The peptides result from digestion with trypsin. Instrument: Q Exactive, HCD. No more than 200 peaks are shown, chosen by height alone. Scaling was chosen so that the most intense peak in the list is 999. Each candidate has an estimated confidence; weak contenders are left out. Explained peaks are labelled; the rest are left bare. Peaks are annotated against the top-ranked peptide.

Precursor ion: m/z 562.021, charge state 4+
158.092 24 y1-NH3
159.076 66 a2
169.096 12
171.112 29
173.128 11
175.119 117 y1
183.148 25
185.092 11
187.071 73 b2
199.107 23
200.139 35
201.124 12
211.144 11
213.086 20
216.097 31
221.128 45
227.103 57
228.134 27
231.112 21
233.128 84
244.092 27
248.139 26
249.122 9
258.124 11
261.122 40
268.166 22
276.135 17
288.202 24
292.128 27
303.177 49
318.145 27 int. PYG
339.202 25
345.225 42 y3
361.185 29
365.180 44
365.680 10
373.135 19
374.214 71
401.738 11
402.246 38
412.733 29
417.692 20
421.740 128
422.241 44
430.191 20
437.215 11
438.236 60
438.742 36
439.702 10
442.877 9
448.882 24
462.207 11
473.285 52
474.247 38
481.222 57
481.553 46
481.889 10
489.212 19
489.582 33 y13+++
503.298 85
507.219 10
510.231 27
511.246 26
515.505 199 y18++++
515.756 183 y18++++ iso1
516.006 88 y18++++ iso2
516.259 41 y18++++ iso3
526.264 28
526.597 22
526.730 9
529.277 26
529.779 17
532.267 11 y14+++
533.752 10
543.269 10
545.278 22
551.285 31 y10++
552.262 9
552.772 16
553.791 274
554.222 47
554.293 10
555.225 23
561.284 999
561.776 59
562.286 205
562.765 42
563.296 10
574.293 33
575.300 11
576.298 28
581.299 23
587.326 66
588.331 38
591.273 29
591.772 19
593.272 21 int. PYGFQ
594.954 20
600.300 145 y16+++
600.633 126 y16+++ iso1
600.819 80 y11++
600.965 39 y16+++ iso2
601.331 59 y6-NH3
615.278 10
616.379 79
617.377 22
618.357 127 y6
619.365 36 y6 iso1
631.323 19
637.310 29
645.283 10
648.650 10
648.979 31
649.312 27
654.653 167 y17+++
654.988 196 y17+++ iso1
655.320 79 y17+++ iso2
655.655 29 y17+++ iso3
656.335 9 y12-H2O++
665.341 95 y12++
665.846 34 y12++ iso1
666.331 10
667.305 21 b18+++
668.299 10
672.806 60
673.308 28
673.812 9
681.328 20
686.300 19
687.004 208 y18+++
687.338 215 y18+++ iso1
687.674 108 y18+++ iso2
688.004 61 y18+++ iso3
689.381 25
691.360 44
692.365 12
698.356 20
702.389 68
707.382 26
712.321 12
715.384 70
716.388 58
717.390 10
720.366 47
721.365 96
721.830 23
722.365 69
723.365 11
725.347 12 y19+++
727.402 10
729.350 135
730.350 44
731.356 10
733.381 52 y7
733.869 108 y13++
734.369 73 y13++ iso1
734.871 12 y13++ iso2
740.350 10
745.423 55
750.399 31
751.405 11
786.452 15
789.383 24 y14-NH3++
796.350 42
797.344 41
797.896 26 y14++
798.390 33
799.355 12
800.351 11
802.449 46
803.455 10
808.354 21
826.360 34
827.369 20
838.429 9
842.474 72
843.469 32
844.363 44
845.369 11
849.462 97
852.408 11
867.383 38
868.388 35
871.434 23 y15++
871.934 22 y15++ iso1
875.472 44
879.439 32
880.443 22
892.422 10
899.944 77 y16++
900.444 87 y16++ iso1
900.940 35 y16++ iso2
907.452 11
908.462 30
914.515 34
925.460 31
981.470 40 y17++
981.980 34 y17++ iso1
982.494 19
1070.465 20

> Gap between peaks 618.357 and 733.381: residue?
The separation is 115.024, consistent with asparagine (N) with deamidation at residue mass 115.027.

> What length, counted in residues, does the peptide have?
20 residues.

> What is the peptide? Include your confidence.
ADPYGFQHEVRPDN[Deamidated]SSVVAR, near certain, 99%